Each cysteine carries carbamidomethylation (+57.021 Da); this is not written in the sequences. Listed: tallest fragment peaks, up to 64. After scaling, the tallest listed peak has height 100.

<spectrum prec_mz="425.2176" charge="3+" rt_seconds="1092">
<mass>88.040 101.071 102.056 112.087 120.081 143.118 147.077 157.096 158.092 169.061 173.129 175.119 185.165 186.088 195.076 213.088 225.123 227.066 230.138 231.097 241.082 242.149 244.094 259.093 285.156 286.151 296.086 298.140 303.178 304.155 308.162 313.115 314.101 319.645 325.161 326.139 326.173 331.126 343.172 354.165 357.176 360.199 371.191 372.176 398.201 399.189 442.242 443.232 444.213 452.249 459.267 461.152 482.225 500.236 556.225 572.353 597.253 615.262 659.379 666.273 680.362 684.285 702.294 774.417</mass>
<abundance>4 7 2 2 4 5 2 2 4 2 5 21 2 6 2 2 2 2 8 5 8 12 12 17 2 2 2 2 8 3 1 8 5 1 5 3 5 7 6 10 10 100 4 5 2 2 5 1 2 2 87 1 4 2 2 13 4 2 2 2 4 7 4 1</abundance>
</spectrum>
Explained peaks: 175.119 -> y1 +R; 303.178 -> y2 +Q; 360.199 -> y3 +G; 459.267 -> y4 +V; 230.138 -> y4++; 572.353 -> y5 +L; 659.379 -> y6 +S; 774.417 -> y7 +D; 259.093 -> b2 +EE; 372.176 -> b3 +I; 500.236 -> b4 +Q; 615.262 -> b5 +D; 702.294 -> b6 +S; 158.092 -> y1-NH3; 286.151 -> y2-NH3; 343.172 -> y3-NH3; 442.242 -> y4-NH3; 241.082 -> b2-H2O; 354.165 -> b3-H2O; 482.225 -> b4-H2O; 597.253 -> b5-H2O; 684.285 -> b6-H2O; 102.056 -> a1; 231.097 -> a2; 157.096 -> VG internal; 186.088 -> GQ internal; 242.149 -> IQ internal; 244.094 -> QD internal; 285.156 -> VGQ internal; 313.115 -> QDS-H2O internal; 331.126 -> QDS internal; 357.176 -> IQD internal; 371.191 -> EIQ internal; 444.213 -> IQDS internal; 88.040 -> imm. D; 101.071 -> imm. Q; 112.087 -> imm. R-NH3
Sequences that fit:
1) EEIQDSLVGQR (firm, 99%)
Modified residues: none | Intensity explained: 85% | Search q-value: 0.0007 | Measured neutral mass: 1272.631 Da

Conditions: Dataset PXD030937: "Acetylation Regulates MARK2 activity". Sample from Homo sapiens. The study tests whether the acetyltransferase CBP acetylates the tau kinase MARK2 and how this changes MARK2 phosphorylation. Catalytically inactive MARK2 (K82R) was expressed in 293A cells alone or together with wild-type CBP, immunopurified, gel-excised and mapped for acetylation and phosphorylation sites by LC-MS/MS. The sample: strain: 293A; material: immunopurified MARK2 gel band from transfected cells; genotype: MARK2-K82R (kinase inactive) overexpression. The proteins were cleaved with trypsin. The instrument in this experiment was Q Exactive HF; ions were fragmented by HCD.